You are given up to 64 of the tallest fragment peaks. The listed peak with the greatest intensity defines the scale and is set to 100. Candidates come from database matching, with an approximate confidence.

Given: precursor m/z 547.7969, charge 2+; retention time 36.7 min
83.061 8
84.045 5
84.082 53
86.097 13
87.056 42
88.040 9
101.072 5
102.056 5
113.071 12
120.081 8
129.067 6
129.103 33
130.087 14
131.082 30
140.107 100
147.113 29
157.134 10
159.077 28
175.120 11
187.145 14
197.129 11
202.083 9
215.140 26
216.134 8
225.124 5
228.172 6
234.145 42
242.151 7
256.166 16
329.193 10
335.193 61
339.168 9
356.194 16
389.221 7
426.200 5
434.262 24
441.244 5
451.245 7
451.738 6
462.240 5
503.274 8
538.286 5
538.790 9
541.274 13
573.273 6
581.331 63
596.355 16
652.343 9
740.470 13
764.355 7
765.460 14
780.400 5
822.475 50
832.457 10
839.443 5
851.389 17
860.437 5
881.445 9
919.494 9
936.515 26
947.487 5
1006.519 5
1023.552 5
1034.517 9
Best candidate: ASNGK[Propionyl]FVTSK (confidence 0.90)
Calculated mass: 1093.5768 Da | Cleavages seen: 8 of 9 | Precursor neutral mass: 1093.579 Da | Order not shown by the fragments: G4-K5
Interpreted peaks: {"imm K-NH3": 84.082, "imm N": 87.056, "imm F": 120.081, "y1-H2O": 129.103, "y1-NH3": 130.087, "a2": 131.082, "y1": 147.113, "b2": 159.077, "SN internal": 202.083, "y2-H2O": 216.134, "y2": 234.145, "GK[Propionyl] internal": 242.151, "y3": 335.193, "NGK[Propionyl] internal": 356.194, "GK[Propionyl]F internal": 389.221, "y4": 434.262, "y9-H2O++": 503.274, "prec-H2O++": 538.790, "y5": 581.331, "y7": 822.475, "y8-NH3": 919.494, "y8": 936.515, "y9-NH3": 1006.519, "y9": 1023.552}

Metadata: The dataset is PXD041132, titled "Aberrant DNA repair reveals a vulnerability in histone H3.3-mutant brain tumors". The sample was taken from Homo sapiens. Conditions of this sample: strain: U2OS; material: cells (histone gel bands from total extract). Digestion of the proteins employed trypsin. Instrument: Q Exactive HF; fragmentation: HCD.